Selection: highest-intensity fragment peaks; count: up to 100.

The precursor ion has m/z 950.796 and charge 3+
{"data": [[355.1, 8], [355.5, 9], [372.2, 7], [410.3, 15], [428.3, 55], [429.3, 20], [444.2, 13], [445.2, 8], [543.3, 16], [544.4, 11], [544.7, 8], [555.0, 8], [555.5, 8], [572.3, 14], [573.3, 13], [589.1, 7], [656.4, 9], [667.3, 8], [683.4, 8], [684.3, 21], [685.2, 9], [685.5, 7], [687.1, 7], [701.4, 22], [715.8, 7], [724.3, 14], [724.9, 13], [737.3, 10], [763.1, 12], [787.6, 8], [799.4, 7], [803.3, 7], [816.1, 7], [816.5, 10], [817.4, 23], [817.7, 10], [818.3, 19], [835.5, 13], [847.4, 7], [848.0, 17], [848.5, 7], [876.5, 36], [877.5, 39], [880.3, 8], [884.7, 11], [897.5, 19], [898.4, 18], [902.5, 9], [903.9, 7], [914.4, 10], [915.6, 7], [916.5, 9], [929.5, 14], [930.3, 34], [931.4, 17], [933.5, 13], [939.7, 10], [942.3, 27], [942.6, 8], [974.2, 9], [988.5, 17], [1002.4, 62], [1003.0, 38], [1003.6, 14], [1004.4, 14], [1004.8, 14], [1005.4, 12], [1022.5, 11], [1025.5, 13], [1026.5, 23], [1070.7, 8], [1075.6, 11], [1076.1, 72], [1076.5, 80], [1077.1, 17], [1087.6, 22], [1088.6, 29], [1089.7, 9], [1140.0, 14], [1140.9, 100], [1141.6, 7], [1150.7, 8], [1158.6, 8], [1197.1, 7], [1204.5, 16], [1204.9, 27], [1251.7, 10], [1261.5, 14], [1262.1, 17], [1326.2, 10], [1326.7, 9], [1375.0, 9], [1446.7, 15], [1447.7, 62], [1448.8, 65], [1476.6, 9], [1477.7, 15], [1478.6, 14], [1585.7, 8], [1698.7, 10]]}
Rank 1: ISENQEFVPIGLASYDGLATSDDPRR - 0.90
Modified residues: none
Elemental formula: C123H192N34O44
Calculated mass: 2849.3832 Da
Explained intensity: 26%
Backbone bonds with an ion: 11 of 25
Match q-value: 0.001
Source protein: Methyltransferase domain-containing protein (AB1Y20_020333, A0AB34JX05)
Protein's organism: Prymnesium parvum
Neutral mass: 2849.366 Da
Order not fixed by the main ion series: I1-E3, V8-P9, G11-D16, G17-A19, T20-D22, P24-R26
What each peak is: 410.3 is y3-H2O, 428.3 is y3, 429.3 is y3 isotope, 444.2 is b4, 543.3 is y4, 572.3 is b5, 683.4 is b6-H2O or y12++, 684.3 is b6-NH3, 685.2 is b6-NH3 isotope, 701.4 is b6, 803.3 is y22+++, 816.1 is b15-H2O++, 847.4 is y16++, 903.9 is y17++, 929.5 is b8-H2O, 1002.4 is y19++, 1003.0 is b19++, 1026.5 is b9-H2O, 1070.7 is y10-NH3, 1075.6 is y20++, 1087.6 is y10, 1140.0 is y21++, 1204.5 is y22++, 1261.5 is y23++

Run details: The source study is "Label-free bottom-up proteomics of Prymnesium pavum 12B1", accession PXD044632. Sample: Prymnesium parvum. Sample details: strain: 12B1; material: lyophilized cell pellet; extract: tryptic peptides (urea/SDS lysate). The peptides result from digestion with trypsin. Spectra were recorded on Orbitrap Fusion using CID fragmentation. Expect fragment mass errors of up to 0.5 m/z.